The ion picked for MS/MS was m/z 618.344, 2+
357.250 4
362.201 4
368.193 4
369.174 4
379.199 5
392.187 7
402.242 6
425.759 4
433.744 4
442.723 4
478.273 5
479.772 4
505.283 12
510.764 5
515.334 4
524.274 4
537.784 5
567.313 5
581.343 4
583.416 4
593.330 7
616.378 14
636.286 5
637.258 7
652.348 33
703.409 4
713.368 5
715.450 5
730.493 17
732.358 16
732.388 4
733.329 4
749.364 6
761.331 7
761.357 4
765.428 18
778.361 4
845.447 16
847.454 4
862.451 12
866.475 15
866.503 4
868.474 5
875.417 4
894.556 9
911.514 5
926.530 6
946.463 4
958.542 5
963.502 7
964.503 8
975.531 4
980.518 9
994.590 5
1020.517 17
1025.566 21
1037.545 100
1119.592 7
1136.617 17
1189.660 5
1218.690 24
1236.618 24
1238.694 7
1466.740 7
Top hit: VVGNTLFNMLK 0.99
PTMs: none; Calculated mass: 1234.6744 Da; Matched intensity: 45%; Bonds covered: 8 of 10; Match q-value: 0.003; Stretches of unproven order: M9-K11
Peak identities:
433.744  y7^2
505.283  y4
510.764  y9-NH3^2
567.313  b6-NH3
652.348  y5
765.428  y6
845.447  b8
866.475  y7
963.502  y8-NH3
964.503  y8-NH3+i
980.518  y8
1020.517  y9-NH3
1037.545  y9
1119.592  y10-NH3
1136.617  y10

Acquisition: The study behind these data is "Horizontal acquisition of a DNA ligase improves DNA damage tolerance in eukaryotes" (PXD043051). Biological source: Adineta vaga. Recorded for this sample: material: whole animal soluble protein extract. The protein sample was treated with trypsin for digestion. Source instrument: timsTOF Pro.